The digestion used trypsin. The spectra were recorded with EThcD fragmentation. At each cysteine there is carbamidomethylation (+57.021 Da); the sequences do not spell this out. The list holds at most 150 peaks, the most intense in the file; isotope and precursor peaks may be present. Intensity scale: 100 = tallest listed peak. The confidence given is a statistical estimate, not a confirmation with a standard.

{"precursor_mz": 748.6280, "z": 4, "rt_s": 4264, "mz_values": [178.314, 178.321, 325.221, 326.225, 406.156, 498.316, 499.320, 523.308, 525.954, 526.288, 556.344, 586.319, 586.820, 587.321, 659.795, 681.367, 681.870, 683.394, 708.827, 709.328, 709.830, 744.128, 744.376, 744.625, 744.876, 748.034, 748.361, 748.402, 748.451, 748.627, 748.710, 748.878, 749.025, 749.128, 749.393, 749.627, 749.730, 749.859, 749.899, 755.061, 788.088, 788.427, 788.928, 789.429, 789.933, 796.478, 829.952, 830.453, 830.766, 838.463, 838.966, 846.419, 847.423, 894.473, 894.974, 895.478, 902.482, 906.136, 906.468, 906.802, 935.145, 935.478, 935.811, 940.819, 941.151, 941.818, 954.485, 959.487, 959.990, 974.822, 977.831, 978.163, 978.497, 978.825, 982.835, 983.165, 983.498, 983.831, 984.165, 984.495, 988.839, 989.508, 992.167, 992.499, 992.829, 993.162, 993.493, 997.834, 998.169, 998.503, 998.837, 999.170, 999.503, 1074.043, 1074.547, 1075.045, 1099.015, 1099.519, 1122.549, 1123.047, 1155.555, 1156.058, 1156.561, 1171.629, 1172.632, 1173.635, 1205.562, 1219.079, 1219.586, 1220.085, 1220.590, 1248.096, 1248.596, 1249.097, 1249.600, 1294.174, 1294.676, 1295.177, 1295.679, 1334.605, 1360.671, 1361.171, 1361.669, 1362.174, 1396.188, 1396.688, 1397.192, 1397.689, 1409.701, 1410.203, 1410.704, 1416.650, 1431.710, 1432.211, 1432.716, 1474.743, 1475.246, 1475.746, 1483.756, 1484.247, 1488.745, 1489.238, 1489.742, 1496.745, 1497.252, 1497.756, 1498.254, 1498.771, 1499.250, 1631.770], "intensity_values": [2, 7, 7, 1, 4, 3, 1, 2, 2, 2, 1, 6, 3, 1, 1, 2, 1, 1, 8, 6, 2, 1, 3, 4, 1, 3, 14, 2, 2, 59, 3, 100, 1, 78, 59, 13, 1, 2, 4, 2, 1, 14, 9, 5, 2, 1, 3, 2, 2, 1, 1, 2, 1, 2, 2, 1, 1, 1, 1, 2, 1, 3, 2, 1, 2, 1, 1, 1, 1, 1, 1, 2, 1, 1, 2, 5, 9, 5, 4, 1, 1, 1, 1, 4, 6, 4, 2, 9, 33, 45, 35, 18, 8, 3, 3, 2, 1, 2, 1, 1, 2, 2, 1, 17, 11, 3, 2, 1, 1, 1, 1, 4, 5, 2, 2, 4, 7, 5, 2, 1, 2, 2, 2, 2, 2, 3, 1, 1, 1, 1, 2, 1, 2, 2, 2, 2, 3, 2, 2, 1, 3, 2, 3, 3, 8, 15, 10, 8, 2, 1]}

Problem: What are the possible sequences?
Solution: DGSEIEVVNASSEVPTTPTEHLQGKPAAK
Confidence: almost certain, 99%
Other contenders: n/a

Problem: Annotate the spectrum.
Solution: y15++ (788.427), y15+++ (525.954), y17++ (902.482), y24+++ (830.766), y28+++ (959.487), z5 (498.316), z7 (683.394), z8 (796.478), z13++ (681.367), z16++ (829.952), z17++ (894.473), z21++ (1074.043), z25++ (1294.174), z26+++ (906.136), z27+++ (935.145), b14 (1416.650), c4 (406.156), c8 (846.419), c12 (1205.562), c13 (1334.605), c16 (1631.770), c21++ (1099.015), c22++ (1155.555), c24++ (1248.096), c26++ (1360.671), c27++ (1396.188), c28++ (1431.710), z5+H (499.320), z6+H (556.344), prec-H2O++++ (744.128), prec-NH3++++ (744.376), prec++++ (748.627), prec+++ (997.834), y15+++ isotope (526.288), z13++ isotope (681.870), prec-NH3++++ isotope (744.625), prec-NH3++++ 2nd isotope (744.876), prec++++ isotope (748.878), prec++++ 2nd isotope (749.128), y15++ isotope (788.928), y15++ 2nd isotope (789.429), y15++ 3rd isotope (789.933), z16++ isotope (830.453), c8 isotope (847.423), z17++ isotope (894.974), z17++ 2nd isotope (895.478), z26+++ isotope (906.468), z26+++ 2nd isotope (906.802), z21++ isotope (1074.547), z21++ 2nd isotope (1075.045), c21++ isotope (1099.519), c22++ isotope (1156.058), c22++ 2nd isotope (1156.561), c24++ isotope (1248.596), c24++ 2nd isotope (1249.097), c24++ 3rd isotope (1249.600), z25++ isotope (1294.676), z25++ 2nd isotope (1295.177), z25++ 3rd isotope (1295.679), c26++ isotope (1361.171), c26++ 2nd isotope (1361.669), c26++ 3rd isotope (1362.174), c27++ isotope (1396.688), c27++ 2nd isotope (1397.192), c27++ 3rd isotope (1397.689), c28++ isotope (1432.211), c28++ 2nd isotope (1432.716)

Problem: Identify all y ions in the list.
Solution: y15, y17, y24 and y28.

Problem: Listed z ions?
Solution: z5, z7, z8, z13, z16, z17, z21, z25, z26 and z27.

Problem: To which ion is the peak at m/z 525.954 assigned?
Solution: m/z 525.954 is labelled y15+++, which refers to the last 15 residues (PTTPTEHLQGKPAAK), charge 3+.

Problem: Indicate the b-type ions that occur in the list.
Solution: b14.